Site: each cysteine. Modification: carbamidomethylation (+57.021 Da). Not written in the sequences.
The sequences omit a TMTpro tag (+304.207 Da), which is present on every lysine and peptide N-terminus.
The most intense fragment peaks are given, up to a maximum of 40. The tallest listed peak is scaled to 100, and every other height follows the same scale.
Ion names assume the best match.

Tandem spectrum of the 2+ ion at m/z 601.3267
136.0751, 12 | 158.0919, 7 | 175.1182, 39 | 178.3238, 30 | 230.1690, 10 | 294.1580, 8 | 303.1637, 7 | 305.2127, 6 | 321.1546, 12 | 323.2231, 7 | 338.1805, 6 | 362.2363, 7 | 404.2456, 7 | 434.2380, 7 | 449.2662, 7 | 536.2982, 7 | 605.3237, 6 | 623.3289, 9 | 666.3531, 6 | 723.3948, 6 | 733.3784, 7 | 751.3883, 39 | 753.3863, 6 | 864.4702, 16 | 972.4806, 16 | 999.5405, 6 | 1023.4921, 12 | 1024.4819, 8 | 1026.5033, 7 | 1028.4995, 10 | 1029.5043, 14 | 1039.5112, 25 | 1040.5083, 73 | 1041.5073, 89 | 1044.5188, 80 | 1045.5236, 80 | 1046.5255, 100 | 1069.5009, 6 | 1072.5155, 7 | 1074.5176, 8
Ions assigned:
175.12: y1
338.18: y2
666.35: y5
753.39: y6
362.24: b1
449.27: b2
536.30: b3
623.33: b4
751.39: b5
864.47: b6
158.09: y1-NH3
321.15: y2-NH3
434.24: y3-NH3
605.32: b4-H2O
733.38: b5-H2O
723.39: a5
136.08: immonium Y
305.21: tag ion
Interpretation: GSSSQLYR (confident, 99%)
Molecular formula: C45[13C]7H85N13[15N]2O17
Mass error: -2.9 ppm
Bonds covered: 7 of 7
Precursor neutral mass: 1200.639 Da
Order not fixed by the main ion series: none

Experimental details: Material from Homo sapiens was analysed. Experimental condition: strain: SK-N-BE(2)C; material: cells; medium: DMEM with 10% fetal bovine serum; mixed conditions: Regorafenib vs DMSO vehicle, DHODH shRNA knockdown vs LacZ control; fraction: fraction 7. Proteolysis: trypsin. Fragmentation: HCD; instrument: Orbitrap Fusion Lumos.